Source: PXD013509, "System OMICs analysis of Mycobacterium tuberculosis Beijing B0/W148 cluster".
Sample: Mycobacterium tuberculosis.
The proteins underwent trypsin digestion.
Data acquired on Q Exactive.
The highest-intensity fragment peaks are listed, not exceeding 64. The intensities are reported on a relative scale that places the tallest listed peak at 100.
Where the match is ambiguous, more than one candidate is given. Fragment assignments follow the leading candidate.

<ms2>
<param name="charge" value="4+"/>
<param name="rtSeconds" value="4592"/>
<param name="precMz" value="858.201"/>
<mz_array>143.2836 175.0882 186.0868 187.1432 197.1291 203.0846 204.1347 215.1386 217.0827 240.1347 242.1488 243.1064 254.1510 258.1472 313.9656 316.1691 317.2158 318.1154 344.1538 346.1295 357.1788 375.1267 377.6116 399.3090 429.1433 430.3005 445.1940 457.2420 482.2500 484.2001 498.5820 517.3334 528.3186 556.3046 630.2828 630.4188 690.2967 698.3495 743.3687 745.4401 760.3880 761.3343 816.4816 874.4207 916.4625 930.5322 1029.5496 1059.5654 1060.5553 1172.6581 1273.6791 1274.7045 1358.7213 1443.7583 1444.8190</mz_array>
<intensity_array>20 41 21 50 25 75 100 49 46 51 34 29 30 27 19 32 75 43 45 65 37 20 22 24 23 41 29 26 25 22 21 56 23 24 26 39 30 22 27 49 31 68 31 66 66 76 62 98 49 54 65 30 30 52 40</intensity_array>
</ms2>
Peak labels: {"y2 +GK": 204.1347, "y3 +L": 317.2158, "y4 +L": 430.3005, "y5 +S": 517.3334, "y6 +L": 630.4188, "y7 +D": 745.4401, "y8 +A": 816.4816, "y9 +N": 930.5322, "y10 +E": 1059.5654, "y11 +L": 1172.6581, "y12 +T": 1273.6791, "b2 +AM": 203.0846, "b3 +L": 316.1691, "b6 +QDM": 690.2967, "b7 +A": 761.3343, "b8 +I": 874.4207, "a2": 175.0882, "internal GQ": 186.0868, "internal LT-28": 187.1432, "internal LT-18": 197.1291, "internal LT": 215.1386, "internal SE": 217.0827, "internal LQ": 242.1488, "internal GGQ": 243.1064, "internal TGGQ": 344.1538, "internal LQD": 357.1788, "internal SEEV": 445.1940}
Top candidate: AMLQDMAILTGGQVISEEVGLTLENADLSLLGK (confidence 99%)
Mods: none | Chemical formula: C148H253N37O51S2 | Calculated mass: 3428.7783 Da | Protein's organism: Mycobacterium tuberculosis | Precursor neutral mass: 3428.775 Da